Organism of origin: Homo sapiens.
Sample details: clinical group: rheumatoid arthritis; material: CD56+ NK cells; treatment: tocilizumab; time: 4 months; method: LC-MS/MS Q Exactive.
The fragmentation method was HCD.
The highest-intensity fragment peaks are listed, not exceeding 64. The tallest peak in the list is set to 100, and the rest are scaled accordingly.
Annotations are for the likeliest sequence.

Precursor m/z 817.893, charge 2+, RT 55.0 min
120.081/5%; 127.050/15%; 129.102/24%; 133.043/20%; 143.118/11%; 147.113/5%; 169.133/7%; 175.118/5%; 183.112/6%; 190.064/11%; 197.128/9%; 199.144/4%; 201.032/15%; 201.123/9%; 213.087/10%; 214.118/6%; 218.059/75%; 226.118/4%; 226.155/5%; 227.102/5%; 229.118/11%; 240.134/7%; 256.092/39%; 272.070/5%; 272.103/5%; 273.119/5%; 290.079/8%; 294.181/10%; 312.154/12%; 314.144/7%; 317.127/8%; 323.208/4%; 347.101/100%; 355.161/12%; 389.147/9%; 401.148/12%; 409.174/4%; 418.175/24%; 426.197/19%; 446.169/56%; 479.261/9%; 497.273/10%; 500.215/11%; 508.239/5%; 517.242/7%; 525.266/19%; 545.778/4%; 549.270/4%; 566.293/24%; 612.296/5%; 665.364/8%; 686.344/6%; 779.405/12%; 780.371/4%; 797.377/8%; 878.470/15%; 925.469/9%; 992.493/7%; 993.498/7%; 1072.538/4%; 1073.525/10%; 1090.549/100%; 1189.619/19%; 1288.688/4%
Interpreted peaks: 294.181 [y2 +KF], 479.261 [y4 +GQ], 566.293 [y5 +S], 665.364 [y6 +V], 779.405 [y7 +N], 878.470 [y8 +V], 993.498 [y9 +D], 1090.549 [y10 +P], 545.778 [y10^2+], 1189.619 [y11 +V], 1288.688 [y12 +V], 218.059 [b2 +GC(+57.02)], 347.101 [b3 +E], 446.169 [b4 +V], 549.270 [y5-NH3], 1072.538 [y10-H2O], 1073.525 [y10-NH3], 780.371 [y14-H2O^2+], 190.064 [a2], 418.175 [a4], 169.133 [internal VP-CO], 197.128 [internal VP], 199.144 [internal VV], 201.123 [internal EV-CO], 213.087 [internal PD], 214.118 [internal VN], 229.118 [internal EV], 272.070 [internal C(+57.02)E-H2O], 273.119 [internal SGQ], 290.079 [internal C(+57.02)E], 312.154 [internal VPD], 389.147 [internal C(+57.02)EV], 426.197 [internal PDVN], 525.266 [internal PDVNV], 612.296 [internal PDVNVS], 120.081 [imm. F], 133.043 [imm. C(cam)]
Peptide: GC(+57.02)EVVPDVNVSGQKF, 0.99
Mods: carbamidomethylation on C2; Formula: C70H111N19O24S; Monoisotopic mass: 1633.7770 Da; Explained intensity: 72%; Taxon: Homo sapiens; Measured neutral mass: 1633.771 Da; Order taken from the database: G1-C2, G12-Q13, K14-F15